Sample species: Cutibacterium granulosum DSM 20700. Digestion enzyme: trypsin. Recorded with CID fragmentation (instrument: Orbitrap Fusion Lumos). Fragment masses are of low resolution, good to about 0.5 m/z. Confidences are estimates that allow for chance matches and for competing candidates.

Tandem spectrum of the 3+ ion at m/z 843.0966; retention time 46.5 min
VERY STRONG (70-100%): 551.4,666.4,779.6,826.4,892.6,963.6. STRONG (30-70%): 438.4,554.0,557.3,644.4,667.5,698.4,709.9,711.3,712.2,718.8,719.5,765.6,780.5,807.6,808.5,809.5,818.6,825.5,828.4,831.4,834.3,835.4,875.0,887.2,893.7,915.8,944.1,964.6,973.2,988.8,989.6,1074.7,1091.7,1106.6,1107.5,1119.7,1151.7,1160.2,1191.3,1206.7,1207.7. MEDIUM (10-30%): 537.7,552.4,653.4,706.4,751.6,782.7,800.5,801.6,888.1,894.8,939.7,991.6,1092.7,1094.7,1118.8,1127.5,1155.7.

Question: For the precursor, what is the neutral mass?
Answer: The neutral mass is 2526.268 Da, from (m/z − 1.00728) × 3.

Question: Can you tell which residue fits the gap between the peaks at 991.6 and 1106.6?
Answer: The step is 115.0; aspartate (D) has residue mass 115.0 and matches it.

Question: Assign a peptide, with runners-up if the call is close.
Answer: (pyro)-QTLEKDHGVDSQDQALLDIYKK (confident, 99%)

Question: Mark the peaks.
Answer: y3 at 438.4, y4 at 551.4, y5 at 666.4, y6 at 779.6, y7 at 892.6, y8 at 963.6, y9 at 1091.7, y10 at 1206.7, y16++ at 915.8, y17++ at 973.2, b6 at 698.4, b9 at 991.6, b10 at 1106.6, b10++ at 554.0, b14++ at 782.7, b16++ at 875.0, b20++ at 1127.5, b21++ at 1191.3, b15++ or y14++ at 818.6, y4 M+1 at 552.4, y5 M+1 at 667.5, y6 M+1 at 780.5, y7 M+1 at 893.7, y8 M+1 at 964.6, y9 M+1 at 1092.7, b10 M+1 at 1107.5, y10 M+1 at 1207.7